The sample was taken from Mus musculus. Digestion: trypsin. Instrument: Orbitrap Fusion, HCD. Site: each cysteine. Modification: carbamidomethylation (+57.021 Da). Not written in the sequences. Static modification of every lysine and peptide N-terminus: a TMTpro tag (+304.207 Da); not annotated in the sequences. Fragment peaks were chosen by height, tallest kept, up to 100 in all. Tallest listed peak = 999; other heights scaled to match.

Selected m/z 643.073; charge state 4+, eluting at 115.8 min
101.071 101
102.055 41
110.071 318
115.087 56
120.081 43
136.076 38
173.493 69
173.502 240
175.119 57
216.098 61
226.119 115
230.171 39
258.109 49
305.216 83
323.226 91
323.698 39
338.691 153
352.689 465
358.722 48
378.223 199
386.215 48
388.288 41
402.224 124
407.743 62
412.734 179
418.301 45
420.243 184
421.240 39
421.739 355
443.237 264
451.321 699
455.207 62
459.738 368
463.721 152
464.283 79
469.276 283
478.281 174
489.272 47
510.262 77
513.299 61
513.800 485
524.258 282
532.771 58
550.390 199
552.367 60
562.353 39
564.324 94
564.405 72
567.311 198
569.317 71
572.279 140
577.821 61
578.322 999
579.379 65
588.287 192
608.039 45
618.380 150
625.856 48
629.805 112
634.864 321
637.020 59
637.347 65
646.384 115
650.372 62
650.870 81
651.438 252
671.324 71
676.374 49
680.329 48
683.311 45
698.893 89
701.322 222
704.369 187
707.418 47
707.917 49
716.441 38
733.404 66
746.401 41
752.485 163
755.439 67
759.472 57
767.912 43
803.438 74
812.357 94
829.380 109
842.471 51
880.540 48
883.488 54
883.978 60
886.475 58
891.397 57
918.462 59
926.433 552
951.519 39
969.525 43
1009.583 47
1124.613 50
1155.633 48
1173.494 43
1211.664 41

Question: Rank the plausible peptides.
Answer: ELAHSLAELQSCPQEEGPGGR
P(correct): 98%

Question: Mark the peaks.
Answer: 175.119 (y1) | 386.215 (y4) | 443.237 (y5) | 572.279 (y6) | 701.322 (y7) | 829.380 (y8) | 926.433 (y9) | 463.721 (y9++) | 1173.494 (y11) | 618.380 (b3) | 755.439 (b4) | 378.223 (b4++) | 842.471 (b5) | 421.739 (b5++) | 478.281 (b6++) | 513.800 (b7++) | 1155.633 (b8) | 578.322 (b8++) | 634.864 (b9++) | 698.893 (b10++) | 683.311 (y7-H2O) | 812.357 (y8-NH3) | 455.207 (y9-NH3++) | 412.734 (b5-H2O++) | 469.276 (b6-H2O++) | 569.317 (b8-H2O++) | 625.856 (b9-H2O++) | 733.404 (b11-H2O++) | 216.098 (internal QS) | 226.119 (internal PQ) | 258.109 (internal QE) | 101.071 (imm Q) | 102.055 (imm E) | 110.071 (imm H) | 305.216 (tag ion)

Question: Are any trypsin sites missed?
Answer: None.

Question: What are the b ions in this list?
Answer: b3, b4, b5, b6, b7, b8, b9 and b10.

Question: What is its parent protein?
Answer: Smoothelin (Smtn, Q921U8), residues 397 to 417.

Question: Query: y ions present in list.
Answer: y1, y4, y5, y6, y7, y8, y9 and y11.